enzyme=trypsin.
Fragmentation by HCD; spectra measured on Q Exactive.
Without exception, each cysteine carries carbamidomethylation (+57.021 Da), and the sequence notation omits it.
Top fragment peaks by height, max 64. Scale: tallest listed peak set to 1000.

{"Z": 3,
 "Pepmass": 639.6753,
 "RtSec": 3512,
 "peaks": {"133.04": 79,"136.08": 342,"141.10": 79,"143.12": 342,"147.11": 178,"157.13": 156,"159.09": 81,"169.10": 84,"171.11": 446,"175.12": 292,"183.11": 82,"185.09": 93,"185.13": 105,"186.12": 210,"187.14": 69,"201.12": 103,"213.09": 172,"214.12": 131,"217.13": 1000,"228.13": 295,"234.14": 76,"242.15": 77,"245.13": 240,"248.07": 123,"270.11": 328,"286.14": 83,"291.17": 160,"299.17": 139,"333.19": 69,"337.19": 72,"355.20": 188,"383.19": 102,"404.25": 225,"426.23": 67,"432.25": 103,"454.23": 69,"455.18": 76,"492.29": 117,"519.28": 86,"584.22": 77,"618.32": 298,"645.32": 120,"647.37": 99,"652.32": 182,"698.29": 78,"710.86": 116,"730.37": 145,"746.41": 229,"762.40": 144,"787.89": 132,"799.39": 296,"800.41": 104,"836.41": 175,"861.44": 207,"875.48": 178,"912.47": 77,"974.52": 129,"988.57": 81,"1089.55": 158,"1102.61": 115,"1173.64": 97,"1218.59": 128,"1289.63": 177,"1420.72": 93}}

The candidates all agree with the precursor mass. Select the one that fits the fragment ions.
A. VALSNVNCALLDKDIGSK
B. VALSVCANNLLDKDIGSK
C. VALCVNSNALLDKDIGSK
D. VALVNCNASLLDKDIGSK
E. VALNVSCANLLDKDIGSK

Answer E: VALNVSCANLLDKDIGSK. b and y ions matched to peaks: 10 for A, 11 for B, 11 for C, 12 for D and 14 for E.

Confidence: 99%
Peak labels: y1 (147.11) | y2 (234.14) | y3 (291.17) | y4 (404.25) | y5 (519.28) | y6 (647.37) | y7 (762.40) | y8 (875.48) | y9 (988.57) | y10 (1102.61) | y11 (1173.64) | y13 (1420.72) | y13^2+ (710.86) | b2 (171.11) | a2 (143.12) | int(DIG) (286.14) | int(ALN) (299.17) | imm(C(cam)) (133.04)